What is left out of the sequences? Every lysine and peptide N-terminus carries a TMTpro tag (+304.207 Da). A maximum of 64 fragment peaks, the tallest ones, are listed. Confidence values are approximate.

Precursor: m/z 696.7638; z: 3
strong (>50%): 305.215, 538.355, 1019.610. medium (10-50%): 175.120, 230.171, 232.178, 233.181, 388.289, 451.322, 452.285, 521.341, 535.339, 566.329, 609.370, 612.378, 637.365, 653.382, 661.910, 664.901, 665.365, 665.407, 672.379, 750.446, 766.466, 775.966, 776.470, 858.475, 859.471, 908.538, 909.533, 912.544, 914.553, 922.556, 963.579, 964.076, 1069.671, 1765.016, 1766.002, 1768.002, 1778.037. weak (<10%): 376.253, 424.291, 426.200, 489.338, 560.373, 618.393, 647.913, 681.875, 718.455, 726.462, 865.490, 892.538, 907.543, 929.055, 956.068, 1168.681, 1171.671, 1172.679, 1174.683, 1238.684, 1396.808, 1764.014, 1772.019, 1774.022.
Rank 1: FNAKPGVIDSK
Match probability: 99%
Elemental formula: C77[13C]21H161N17[15N]6O25
Theoretical neutral mass: 2087.2561 Da
Matched intensity: 47%
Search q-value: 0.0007
Protein match: Disks large homolog 2 (Dlg2, Q91XM9)
Protein positions: 615-625
Protein's organism: Mus musculus
Observed mass: 2087.270 Da
Order taken from the database: none
Peak annotations: 305.215 cleaved tag, 424.291 a1, 451.322 y1, 452.285 b1, 535.339 b4²⁺, 538.355 y2, 566.329 b2, 609.370 a3, 612.378 b6²⁺, 618.393 int. NAK, 637.365 b3, 653.382 y3, 661.910 b7²⁺, 718.455 b8²⁺, 726.462 y8²⁺, 766.466 y4, 775.966 b9²⁺, 776.470 b9²⁺ isotope, 922.556 y6, 1019.610 y7, 1069.671 b4

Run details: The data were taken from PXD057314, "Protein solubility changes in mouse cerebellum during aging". Sample species: Mus musculus. The sample: run type: fraction series; material: cerebellum; fraction: 30. Enzyme: trypsin. Setup: Orbitrap Exploris 480, HCD.